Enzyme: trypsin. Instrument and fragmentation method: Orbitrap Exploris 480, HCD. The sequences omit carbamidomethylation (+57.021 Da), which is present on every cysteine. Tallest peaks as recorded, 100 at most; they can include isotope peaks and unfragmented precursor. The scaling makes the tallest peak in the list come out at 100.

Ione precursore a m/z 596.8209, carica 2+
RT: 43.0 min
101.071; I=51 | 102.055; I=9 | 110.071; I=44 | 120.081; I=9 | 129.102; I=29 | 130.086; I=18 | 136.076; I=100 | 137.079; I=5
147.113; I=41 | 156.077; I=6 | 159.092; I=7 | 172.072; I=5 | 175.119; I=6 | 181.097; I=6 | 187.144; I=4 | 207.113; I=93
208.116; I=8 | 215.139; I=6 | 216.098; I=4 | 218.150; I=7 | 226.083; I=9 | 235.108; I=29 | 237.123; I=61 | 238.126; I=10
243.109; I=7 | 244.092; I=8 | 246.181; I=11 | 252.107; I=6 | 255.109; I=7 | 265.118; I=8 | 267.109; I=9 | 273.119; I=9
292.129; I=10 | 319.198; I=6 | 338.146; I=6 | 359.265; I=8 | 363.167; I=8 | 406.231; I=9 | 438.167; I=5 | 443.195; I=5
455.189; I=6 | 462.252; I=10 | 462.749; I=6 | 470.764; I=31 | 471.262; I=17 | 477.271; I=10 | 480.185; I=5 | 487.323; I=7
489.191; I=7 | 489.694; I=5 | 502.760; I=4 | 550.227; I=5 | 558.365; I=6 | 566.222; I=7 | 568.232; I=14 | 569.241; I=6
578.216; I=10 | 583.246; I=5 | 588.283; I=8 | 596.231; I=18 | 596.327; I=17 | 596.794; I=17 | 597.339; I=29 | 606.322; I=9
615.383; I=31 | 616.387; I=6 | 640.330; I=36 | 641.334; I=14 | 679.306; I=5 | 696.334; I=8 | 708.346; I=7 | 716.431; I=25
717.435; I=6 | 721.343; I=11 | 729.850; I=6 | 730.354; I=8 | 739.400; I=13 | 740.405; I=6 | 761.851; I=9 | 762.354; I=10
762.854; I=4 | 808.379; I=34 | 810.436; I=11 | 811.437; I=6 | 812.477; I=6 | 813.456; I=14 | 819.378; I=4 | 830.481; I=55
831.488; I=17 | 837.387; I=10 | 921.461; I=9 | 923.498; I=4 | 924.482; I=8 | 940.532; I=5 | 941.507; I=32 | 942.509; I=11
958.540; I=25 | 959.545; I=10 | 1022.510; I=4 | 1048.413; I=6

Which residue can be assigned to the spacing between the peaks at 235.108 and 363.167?
The distance between the peaks is 128.059, which fits the residue mass of glutamine (Q), 128.059.

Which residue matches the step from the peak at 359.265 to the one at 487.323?
The distance between the peaks is 128.058, which fits the residue mass of glutamine (Q), 128.059.

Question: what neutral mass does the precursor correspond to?
The m/z less the proton mass (1.00728), all multiplied by 2, is 1191.627 Da.

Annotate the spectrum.
  147.113 y1
  246.181 y2
  359.265 y3
  487.323 y4
  558.365 y5
  615.383 y6
  716.431 y7
  830.481 y8
  958.540 y9
  235.108 b2
  363.167 b3
  129.102 y1-18
  130.086 y1-17
  813.456 y8-17
  941.507 y9-17
  470.764 y9-18(2+)
  207.113 a2
  216.098 int(NT)
  243.109 int(QN)
  255.109 int(NTG-18)
  273.119 int(NTG)
  292.129 int(YQ)
  101.071 Imm-Q
  136.076 Imm-Y
  137.079 Imm-Y 13C
  208.116 a2 13C
  471.262 y9-18(2+) 13C
  616.387 y6 13C
  717.435 y7 13C
  831.488 y8 13C
  942.509 y9-17 13C
  959.545 y9 13C

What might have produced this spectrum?
AYQNTGAQLVK
Match confidence: very high, 99%
Close rivals: none